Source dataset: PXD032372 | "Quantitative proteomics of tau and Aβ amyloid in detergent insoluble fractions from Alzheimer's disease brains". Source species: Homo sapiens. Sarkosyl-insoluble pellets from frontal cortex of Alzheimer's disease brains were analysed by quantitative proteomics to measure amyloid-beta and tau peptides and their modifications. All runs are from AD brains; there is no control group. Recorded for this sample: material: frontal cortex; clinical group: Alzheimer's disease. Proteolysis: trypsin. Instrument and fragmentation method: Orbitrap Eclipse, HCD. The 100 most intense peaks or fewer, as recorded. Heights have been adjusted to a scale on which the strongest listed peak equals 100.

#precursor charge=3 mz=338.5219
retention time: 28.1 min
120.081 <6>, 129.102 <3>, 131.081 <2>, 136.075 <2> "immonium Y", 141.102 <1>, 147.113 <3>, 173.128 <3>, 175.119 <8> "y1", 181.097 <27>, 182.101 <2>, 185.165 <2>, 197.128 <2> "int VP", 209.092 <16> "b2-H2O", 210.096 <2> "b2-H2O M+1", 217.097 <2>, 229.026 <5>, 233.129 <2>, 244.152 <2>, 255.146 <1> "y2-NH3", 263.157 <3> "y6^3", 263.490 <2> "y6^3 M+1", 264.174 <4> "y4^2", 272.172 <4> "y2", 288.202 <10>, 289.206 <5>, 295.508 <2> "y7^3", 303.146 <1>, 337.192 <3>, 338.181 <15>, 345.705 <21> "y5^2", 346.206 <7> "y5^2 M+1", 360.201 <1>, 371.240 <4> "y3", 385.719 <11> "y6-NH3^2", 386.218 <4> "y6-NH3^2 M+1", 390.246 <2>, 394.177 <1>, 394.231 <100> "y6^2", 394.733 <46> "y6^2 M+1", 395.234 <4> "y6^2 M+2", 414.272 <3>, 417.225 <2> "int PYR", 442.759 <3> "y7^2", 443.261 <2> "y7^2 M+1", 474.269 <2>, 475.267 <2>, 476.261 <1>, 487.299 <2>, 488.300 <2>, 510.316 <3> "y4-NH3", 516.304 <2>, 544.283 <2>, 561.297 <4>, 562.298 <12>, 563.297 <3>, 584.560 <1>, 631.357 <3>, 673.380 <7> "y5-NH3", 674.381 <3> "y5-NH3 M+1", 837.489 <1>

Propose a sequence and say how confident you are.
* EPPYRVPR (prob. 99%)